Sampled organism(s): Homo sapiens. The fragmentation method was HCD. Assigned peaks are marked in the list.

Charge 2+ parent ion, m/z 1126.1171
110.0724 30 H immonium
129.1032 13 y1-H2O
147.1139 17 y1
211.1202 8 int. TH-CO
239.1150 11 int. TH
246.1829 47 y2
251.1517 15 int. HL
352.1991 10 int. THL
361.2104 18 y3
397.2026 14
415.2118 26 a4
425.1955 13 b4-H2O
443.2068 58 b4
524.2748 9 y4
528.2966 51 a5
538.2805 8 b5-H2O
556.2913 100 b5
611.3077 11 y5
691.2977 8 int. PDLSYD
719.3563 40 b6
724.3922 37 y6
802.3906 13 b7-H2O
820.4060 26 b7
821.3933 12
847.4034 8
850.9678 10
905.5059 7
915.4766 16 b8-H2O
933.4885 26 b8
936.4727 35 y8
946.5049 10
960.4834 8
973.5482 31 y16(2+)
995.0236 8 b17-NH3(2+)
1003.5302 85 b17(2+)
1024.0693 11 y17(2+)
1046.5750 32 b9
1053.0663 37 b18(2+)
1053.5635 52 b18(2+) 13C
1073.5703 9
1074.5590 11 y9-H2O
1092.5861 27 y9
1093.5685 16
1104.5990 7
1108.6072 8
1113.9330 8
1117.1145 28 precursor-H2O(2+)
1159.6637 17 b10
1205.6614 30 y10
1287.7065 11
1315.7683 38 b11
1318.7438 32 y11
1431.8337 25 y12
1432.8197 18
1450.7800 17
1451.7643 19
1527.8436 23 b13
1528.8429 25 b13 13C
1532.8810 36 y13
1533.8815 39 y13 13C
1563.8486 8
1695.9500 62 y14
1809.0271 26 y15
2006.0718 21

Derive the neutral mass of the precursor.
2250.220 Da, found by subtracting 1.00728 from the m/z and multiplying the difference by 2.

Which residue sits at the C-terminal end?
The residue is lysine (K).

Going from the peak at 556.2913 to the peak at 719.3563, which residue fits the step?
The two peaks differ by 163.0650; this matches tyrosine (Y), residue mass 163.0633.

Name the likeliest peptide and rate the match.
GFTHLYTLILRPDLSYDVK (confident)

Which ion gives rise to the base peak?
The peak at m/z 556.2913 comes from b5, that is, the first 5 residues (GFTHL), charge 1+.

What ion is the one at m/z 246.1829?
m/z 246.1829 is due to y2, that is, the last 2 residues (VK), charge 1+.